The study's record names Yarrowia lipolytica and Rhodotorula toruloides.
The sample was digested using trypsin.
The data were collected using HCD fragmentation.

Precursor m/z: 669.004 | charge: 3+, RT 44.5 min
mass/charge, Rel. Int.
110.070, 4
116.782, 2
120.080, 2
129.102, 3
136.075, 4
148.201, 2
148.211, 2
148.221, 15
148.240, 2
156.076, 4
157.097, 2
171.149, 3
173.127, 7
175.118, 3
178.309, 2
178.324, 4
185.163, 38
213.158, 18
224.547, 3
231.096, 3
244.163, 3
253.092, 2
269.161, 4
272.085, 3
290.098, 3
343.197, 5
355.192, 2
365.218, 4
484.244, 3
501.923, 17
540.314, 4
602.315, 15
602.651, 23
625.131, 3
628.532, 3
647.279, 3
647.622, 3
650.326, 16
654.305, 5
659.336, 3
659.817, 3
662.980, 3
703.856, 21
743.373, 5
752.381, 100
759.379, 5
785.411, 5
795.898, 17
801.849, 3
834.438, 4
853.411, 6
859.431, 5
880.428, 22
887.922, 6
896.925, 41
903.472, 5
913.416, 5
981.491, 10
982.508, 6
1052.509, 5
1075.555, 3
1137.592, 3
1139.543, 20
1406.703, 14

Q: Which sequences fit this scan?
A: {"LVSDSPPGISATPHEDNLR": 0.99}

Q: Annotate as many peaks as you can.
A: y1 = 175.118 | y7 = 880.428 | y9 = 1052.509 | y10 = 1139.543 | y13 = 1406.703 | y13^2+ = 703.856 | y14^2+ = 752.381 | y15^2+ = 795.898 | y16^2+ = 853.411 | y17^2+ = 896.925 | b2 = 213.158 | y14-H2O^2+ = 743.373 | y17-H2O^2+ = 887.922 | b5-H2O = 484.244 | a2 = 185.163 | int SDS-H2O = 272.085 | int SDS = 290.098 | int PPGI = 365.218 | imm. H = 110.070

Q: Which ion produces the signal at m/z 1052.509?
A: The peak at m/z 1052.509 comes from y9, that is, the last 9 residues (ATPHEDNLR), charge 1+.

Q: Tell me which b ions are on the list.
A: b2.